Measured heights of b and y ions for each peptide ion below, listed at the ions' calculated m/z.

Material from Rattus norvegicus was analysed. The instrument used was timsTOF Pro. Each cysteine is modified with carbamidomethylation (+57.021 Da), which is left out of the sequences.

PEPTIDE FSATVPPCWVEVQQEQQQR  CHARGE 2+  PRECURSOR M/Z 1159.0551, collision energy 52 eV
[407.193,100] "b4"|[603.314,66] "b6"|[816.396,60] "y6"|[1271.634,60] "y10"|[1145.545,46] "b10"|
[1172.565,40] "y9"|[944.454,39] "y7"

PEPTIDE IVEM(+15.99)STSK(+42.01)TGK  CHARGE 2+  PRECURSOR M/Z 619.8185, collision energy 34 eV
[1026.477,100] "y9"|[750.399,79] "y7"|[897.435,50] "y8"|[562.320,48] "y5"|[663.367,37] "y6"|
[305.182,23] "y3"|[475.287,22] "y4"|[489.238,19] "b4"|[342.202,19] "b3"|[1125.546,18] "y10"|
[576.270,14] "b5"|[213.160,11] "b2"|[204.134,8] "y2"|[934.455,6] "b8"|[764.349,4] "b7"|
[1035.503,4] "b9"|[1092.524,4] "b10"|[677.317,3] "b6"

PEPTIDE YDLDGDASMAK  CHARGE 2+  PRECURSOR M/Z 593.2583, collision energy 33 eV
[794.335,100] "y8"|[907.419,84] "y9"|[436.222,75] "y4"|[507.260,52] "y5"|[679.308,41] "y7"|
[1022.446,10] "y10"

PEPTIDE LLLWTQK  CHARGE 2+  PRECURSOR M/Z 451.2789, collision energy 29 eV
[675.382,100] "y5"|[562.298,86] "y4"|[788.466,58] "y6"|[340.259,54] "b3"|[376.219,45] "y3"|
[227.175,30] "b2"

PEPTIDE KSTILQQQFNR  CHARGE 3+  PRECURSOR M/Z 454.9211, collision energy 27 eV
[820.406,100] "y6"|[543.350,67] "b5"|[436.230,56] "y3"|[671.409,50] "b6"|[564.289,49] "y4"|
[430.266,47] "b4"|[289.162,45] "y2"|[692.347,41] "y5"|[317.182,36] "b3"

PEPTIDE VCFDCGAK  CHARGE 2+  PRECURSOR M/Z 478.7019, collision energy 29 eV
[697.297,100] "y6"|[857.328,89] "y7"|[260.106,45] "b2"|[275.171,42] "y3"|[435.202,33] "y4"|
[550.229,28] "y5"|[739.254,15] "b6"

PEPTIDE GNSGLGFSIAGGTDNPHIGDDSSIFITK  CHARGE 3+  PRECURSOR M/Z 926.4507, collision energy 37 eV
[972.969,100] "y19 2+"|[1073.027,100] "y21 2+"|[715.370,99] "y13 2+"|[1316.120,92] "b27 2+"|[1429.732,92] "y13"|
[1303.640,83] "y26 2+"|[833.415,69] "b9"|[1146.561,65] "y22 2+"|[633.299,64] "b7"|[1135.520,63] "b24 2+"|
[1209.054,58] "b25 2+"|[1175.072,57] "y23 2+"|[904.452,55] "b10"|[937.450,53] "y18 2+"|[508.313,45] "y4"|
[429.209,32] "b5"|[961.474,26] "b11"|[1195.620,26] "y11"

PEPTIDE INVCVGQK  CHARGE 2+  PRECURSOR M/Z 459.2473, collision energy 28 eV
[690.360,100] "y6"|[228.134,73] "b2"|[804.403,50] "y7"|[332.193,46] "y3"|[591.292,29] "y5"|
[431.261,28] "y4"